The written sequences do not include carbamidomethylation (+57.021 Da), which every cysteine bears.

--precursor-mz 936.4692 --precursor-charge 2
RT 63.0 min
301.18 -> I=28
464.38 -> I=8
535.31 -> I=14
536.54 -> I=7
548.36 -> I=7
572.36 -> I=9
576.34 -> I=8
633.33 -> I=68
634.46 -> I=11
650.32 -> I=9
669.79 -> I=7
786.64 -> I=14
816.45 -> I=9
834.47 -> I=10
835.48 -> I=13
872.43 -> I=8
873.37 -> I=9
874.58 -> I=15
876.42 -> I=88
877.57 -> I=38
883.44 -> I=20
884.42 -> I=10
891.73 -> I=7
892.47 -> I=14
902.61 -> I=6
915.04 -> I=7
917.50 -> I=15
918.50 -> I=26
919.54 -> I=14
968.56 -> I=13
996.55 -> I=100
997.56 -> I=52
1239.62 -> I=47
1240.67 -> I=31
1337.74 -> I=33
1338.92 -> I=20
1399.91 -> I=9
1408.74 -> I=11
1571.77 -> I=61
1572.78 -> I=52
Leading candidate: TYRPDHLIPEDAYPGK - high
Modifications: none
Chemical formula: C85H126N22O26
Calculated monoisotopic mass: 1870.9214 Da
Precursor error: +1.3 ppm
Matched intensity: 78%
Bonds covered: 7 of 15
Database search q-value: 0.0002
Species: Myxococcus xanthus
Measured neutral mass: 1870.924 Da
Order not fixed by the main ion series: T1-D5, H6-L7, P9-E10, P14-K16
Ions assigned: y3 at 301.18 | y4 at 464.38 | y5 at 535.31 | b5 at 633.33 | b5 M+1 at 634.46 | y6 at 650.32 | b13++ at 786.64 | y8 at 876.42 | y8 M+1 at 877.57 | b7 at 883.44 | b7 M+1 at 884.42 | a8 at 968.56 | b8 at 996.55 | b8 M+1 at 997.56 | y11 at 1239.62 | y11 M+1 at 1240.67 | b11 at 1337.74 | b11 M+1 at 1338.92 | b12 at 1408.74 | b13 at 1571.77 | b13 M+1 at 1572.78

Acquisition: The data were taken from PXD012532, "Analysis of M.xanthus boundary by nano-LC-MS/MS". Origin (species): Myxococcus xanthus DK 1622. Sample conditions: strain: DK1622; material: colony cells from interaction zone; medium: CTT agar (1.5%); pairing: wild type with wild type (non-boundary); genotype: wild type. Proteins were subjected to digestion with trypsin. Tandem mass spectra were obtained on LTQ Orbitrap Velos by means of CID fragmentation. Expect fragment mass errors of up to 0.5 m/z.